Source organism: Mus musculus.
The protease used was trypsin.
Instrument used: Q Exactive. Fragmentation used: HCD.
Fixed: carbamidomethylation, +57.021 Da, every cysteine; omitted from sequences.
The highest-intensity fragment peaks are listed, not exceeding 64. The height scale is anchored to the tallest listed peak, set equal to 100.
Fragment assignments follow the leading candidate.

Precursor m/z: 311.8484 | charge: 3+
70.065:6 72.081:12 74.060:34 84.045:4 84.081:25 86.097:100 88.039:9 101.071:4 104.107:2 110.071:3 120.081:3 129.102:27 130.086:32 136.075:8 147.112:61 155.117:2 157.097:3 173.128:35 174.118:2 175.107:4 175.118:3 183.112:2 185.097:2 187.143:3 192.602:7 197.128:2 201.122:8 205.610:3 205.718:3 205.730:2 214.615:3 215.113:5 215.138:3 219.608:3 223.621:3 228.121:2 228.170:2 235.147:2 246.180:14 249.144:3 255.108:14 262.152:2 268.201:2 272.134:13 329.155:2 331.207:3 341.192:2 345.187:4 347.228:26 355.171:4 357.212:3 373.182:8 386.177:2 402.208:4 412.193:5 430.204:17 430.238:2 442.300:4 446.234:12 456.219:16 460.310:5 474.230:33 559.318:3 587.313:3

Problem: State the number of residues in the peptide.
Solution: The peptide has 8 residues.

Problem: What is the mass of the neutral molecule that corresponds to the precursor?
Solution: Neutral mass = 3 × (m/z − 1.00728) = 932.523 Da.

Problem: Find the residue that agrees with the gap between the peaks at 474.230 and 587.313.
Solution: Difference 113.083, in line with leucine or isoleucine (L/I) (residue mass 113.084).

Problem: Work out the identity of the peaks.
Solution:
imm(V)	72.081
y1++	74.060
imm(K-NH3)	84.081
imm(L/I)	86.097
a1	88.039
y1-H2O	129.102
y1-NH3	130.086
y1	147.112
int(TV-CO)	173.128
y3++	174.118
int(TV-H2O)	183.112
int(TL-CO)	187.143
int(TL-H2O)	197.128
int(TV)	201.122
int(TL)	215.138
y2-H2O	228.170
y2	246.180
b2-NH3	255.108
b2	272.134
a3	345.187
y3	347.228
b3-H2O	355.171
b3	373.182
y4-H2O	442.300
a4	446.234
b4-H2O	456.219
y4	460.310
b4	474.230
a5	559.318
b5	587.313

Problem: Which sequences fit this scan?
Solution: DRTTLTVK, probability 98%

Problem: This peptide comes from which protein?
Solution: Titin (Ttn, A2ASS6), residues 30490 to 30497.

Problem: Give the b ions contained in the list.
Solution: b2, b3, b4 and b5.

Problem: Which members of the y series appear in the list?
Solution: y1, y2, y3 and y4.